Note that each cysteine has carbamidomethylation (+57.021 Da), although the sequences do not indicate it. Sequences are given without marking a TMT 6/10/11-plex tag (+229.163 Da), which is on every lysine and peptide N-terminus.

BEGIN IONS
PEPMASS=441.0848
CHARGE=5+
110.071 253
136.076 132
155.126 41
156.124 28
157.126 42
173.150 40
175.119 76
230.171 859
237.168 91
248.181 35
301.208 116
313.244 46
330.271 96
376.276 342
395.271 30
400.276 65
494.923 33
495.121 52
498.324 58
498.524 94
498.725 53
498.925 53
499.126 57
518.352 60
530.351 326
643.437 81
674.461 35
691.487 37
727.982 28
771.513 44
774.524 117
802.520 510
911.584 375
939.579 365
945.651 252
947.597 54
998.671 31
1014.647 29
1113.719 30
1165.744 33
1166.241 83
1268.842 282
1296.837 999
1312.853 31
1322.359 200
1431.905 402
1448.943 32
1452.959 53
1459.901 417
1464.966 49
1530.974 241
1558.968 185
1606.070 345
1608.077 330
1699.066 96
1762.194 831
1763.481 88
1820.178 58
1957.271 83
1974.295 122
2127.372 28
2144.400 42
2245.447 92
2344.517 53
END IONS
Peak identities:
immonium H	110.071
immonium Y	136.076
cleaved tag	230.171
y2++	237.168
y1+	376.276
y3+	530.351
y4+	643.437
b2+	674.461
a3+	774.524
b3+	802.520
a4+	911.584
b4+	939.579
a5+	1268.842
b5+	1296.837
a6+	1431.905
b6+	1459.901
a7+	1530.974
b7+	1558.968
Peptide: KSQHKYVIGPK
Est. probability: 0.99
Elemental formula: C91[13C]16H177N21[15N]4O23
Monoisotopic mass: 2200.3867 Da
Bond coverage: 9 of 10
Protein match: Vigilin (HDLBP, Q00341)
Location: 304-314
Protein's organism: Homo sapiens

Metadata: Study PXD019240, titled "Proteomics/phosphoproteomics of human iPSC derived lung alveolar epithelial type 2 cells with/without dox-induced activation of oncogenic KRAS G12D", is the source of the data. Sample from Homo sapiens. Proteins were subjected to digestion with trypsin. Analysis was carried out on Q Exactive HF-X. The software merged each recognised isotope cluster into one peak at charge 1.